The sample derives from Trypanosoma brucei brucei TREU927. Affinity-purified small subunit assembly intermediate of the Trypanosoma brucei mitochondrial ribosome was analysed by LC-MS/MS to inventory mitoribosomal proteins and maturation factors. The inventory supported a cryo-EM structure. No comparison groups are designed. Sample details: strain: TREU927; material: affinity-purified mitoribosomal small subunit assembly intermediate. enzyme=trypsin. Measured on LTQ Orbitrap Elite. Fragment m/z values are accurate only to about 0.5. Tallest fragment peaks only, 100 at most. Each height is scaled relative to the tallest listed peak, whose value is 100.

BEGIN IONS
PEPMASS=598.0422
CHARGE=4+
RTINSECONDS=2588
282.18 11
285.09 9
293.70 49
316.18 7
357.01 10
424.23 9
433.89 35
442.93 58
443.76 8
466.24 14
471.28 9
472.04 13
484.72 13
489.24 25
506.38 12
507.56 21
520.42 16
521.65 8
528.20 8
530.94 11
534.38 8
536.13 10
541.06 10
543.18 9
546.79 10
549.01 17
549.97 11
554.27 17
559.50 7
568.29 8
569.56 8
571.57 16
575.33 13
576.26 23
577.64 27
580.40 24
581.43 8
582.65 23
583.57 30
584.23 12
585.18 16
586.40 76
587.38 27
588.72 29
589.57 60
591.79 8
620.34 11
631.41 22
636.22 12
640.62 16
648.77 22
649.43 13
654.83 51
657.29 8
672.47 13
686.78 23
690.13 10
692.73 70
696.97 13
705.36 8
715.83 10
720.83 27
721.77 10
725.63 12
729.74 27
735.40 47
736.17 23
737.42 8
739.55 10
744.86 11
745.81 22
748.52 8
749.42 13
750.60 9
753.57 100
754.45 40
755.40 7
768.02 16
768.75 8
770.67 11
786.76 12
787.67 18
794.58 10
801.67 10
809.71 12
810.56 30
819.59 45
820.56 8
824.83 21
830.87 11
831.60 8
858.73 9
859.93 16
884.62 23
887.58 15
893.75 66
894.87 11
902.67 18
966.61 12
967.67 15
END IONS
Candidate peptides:
1) ANELAEDNRLDILPGGSPNSLR and a potassium ion in place of a proton (+37.956 Da), position not fixed by the fragments, probability 0.90
Source protein: Cytochrome C oxidase subunit IV (PMID:12467979) (trCOIV, Q4GYG7) | Residues: 175-196 | Taxon: Trypanosoma brucei | Observed mass: 2388.140 Da
Peak labels: 293.70 -> y5++, 442.93 -> y9++, 466.24 -> b4+, 489.24 -> y4+, 568.29 -> y5-H2O+, 586.40 -> y5+, 587.38 -> y5+ iso1, 696.97 -> b12++, 735.40 -> y20+++, 753.57 -> b13++, 884.62 -> y9+, 902.67 -> b17++